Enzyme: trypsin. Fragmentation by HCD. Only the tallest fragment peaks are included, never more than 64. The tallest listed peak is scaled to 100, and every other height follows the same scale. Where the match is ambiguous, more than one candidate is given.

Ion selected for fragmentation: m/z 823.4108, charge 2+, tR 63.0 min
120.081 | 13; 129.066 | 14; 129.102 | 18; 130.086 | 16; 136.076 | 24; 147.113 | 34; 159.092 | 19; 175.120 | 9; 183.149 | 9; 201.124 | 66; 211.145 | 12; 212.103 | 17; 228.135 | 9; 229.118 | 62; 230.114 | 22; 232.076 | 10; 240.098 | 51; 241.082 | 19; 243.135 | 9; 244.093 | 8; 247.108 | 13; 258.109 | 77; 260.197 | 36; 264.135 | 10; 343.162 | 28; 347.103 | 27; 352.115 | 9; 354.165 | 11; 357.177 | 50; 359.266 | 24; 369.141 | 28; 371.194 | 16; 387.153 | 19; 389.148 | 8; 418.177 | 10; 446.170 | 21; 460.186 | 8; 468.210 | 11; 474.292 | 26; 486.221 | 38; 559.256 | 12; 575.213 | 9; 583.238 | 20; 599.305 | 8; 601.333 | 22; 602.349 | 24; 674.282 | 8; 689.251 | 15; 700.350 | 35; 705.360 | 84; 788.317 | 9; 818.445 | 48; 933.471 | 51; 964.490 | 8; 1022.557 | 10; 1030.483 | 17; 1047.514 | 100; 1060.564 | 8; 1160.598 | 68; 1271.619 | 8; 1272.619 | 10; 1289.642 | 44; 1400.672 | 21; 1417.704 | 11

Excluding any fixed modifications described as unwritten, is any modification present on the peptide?
Modifications to report: none.

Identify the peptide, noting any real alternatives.
  VEQELNDICQDVLK [99%]

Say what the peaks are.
{"129.102": "y1-H2O", "130.086": "y1-NH3", "147.113": "y1", "201.124": "a2", "228.135": "LN internal", "229.118": "b2", "230.114": "EQ-CO internal", "232.076": "CQ internal", "240.098": "EQ-H2O internal", "243.135": "EL internal", "244.093": "QD internal", "258.109": "EQ internal", "260.197": "y2", "343.162": "LND internal", "347.103": "CQD internal", "357.177": "b3", "359.266": "y3", "369.141": "EQE-H2O internal", "371.194": "QEL internal", "387.153": "EQE internal", "446.170": "NDIC internal", "460.186": "DICQ internal", "468.210": "b4-H2O", "474.292": "y4", "486.221": "b4", "599.305": "b5", "602.349": "y5", "700.350": "y12-H2O²⁺", "705.360": "y6", "818.445": "y7", "933.471": "y8", "1030.483": "y9-NH3", "1047.514": "y9", "1160.598": "y10", "1272.619": "y11-NH3", "1289.642": "y11", "1400.672": "y12-NH3", "1417.704": "y12"}

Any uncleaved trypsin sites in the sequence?
Count: 0.